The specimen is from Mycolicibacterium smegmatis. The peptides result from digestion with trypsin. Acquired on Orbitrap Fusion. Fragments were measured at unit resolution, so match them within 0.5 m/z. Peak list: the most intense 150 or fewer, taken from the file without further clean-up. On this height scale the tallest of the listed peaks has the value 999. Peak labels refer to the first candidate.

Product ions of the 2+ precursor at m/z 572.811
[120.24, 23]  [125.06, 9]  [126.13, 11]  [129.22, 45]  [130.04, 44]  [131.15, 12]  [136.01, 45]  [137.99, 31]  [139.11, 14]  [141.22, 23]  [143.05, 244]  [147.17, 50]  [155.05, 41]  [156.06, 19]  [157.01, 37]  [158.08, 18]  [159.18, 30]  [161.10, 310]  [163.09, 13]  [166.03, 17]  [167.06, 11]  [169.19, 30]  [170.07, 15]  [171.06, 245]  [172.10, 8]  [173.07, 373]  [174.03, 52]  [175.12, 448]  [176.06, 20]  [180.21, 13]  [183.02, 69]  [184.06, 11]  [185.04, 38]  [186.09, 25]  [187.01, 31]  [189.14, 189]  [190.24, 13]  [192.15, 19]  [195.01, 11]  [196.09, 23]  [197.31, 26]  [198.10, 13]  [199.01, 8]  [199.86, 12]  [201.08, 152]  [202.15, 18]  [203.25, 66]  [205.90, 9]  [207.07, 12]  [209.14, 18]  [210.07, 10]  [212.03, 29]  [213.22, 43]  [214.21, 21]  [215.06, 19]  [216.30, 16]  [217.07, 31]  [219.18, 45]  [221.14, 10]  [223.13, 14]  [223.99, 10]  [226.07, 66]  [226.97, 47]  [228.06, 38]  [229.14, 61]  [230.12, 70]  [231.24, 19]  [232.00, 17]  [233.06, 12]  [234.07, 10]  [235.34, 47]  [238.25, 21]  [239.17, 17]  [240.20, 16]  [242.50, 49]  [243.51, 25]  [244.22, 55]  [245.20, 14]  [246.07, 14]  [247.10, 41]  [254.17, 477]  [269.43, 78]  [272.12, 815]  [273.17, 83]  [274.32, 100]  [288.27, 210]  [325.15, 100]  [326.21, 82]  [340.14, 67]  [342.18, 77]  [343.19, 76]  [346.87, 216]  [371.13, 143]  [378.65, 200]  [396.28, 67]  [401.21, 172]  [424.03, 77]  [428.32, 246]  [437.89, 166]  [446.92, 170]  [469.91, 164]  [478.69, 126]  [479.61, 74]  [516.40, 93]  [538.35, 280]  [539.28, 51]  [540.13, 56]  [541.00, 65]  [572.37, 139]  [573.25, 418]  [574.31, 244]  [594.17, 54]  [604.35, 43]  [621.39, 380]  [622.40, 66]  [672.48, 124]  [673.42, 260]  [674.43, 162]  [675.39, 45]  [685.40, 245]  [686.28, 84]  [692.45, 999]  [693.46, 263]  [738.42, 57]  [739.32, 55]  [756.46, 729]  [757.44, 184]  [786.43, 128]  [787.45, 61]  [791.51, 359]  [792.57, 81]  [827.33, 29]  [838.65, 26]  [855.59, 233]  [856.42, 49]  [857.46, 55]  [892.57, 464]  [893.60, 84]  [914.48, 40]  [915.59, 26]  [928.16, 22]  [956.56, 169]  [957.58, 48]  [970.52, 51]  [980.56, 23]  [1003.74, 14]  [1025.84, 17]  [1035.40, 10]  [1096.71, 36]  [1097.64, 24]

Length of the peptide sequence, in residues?
Number of residues: 10.

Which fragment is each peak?
- y1, 175.12
- y2, 288.27
- y3, 401.21
- y4, 538.35
- y5, 685.40
- y6, 756.46
- y6++, 378.65
- y7, 855.59
- y7++, 428.32
- y8, 956.56
- b2, 189.14
- b8, 857.46
- b9, 970.52
- y6-H2O, 738.42
- y8-H2O++, 469.91
- b2-H2O, 171.06
- b3-H2O, 272.12
- a2, 161.10
- y4 13C, 539.28
- y5 13C, 686.28
- y6 13C, 757.44
- y7 13C, 856.42
- y8 13C, 957.58

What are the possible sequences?
STTVAM[Oxidation]HLLR, 99%

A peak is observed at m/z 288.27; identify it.
The signal at m/z 288.27 corresponds to y2, namely the last 2 residues (LR), charge 1+.

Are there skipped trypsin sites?
No.